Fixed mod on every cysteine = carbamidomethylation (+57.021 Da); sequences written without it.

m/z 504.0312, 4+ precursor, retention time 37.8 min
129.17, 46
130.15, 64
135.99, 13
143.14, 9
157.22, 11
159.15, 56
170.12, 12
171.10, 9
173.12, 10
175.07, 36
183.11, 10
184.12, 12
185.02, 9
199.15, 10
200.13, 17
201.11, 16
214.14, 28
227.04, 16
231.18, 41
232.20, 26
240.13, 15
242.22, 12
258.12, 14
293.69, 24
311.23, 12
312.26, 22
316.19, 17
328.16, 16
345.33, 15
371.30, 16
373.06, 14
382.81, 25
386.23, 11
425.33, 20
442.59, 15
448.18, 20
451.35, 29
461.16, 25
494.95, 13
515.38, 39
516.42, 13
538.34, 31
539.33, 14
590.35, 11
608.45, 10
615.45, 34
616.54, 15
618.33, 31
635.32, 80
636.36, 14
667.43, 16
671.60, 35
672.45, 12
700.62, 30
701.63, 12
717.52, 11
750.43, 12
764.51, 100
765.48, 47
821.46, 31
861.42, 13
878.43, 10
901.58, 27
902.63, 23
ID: KAEWVGLAEKHPELLHR [high]
Formula: C92H145N27O24
Monoisotopic mass: 2012.0956 Da
Precursor error: +0.1 ppm
Explained intensity: 38%
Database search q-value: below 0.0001
Neutral mass: 2012.096 Da
Residues whose order the peaks leave open: K1-A2, E3-V5, G6-L7, A8-K10
Annotation: 175.07 -> y1 +R, 312.26 -> y2 +H, 425.33 -> y3 +L, 538.34 -> y4 +L, 667.43 -> y5 +E, 764.51 -> y6 +P, 382.81 -> y6(2+), 901.58 -> y7 +H, 451.35 -> y7(2+), 615.45 -> y10(2+) +AEK, 700.62 -> y12(2+) +GL, 200.13 -> b2 +KA, 311.23 -> b3-18, 515.38 -> y8(2+) or b4, 159.15 -> imm(W), 539.33 -> y4 isotope, 765.48 -> y6 isotope

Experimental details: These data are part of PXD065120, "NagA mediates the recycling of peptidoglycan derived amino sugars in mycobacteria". Species: Mycolicibacterium smegmatis. The sample: material: whole cells; medium: Middlebrook 7H9; time: mid-exponential phase (OD600 0.8); genotype: wild type. Protease: trypsin. Data were collected on Orbitrap Fusion. The fragment scans are low resolution (about ±0.5 m/z).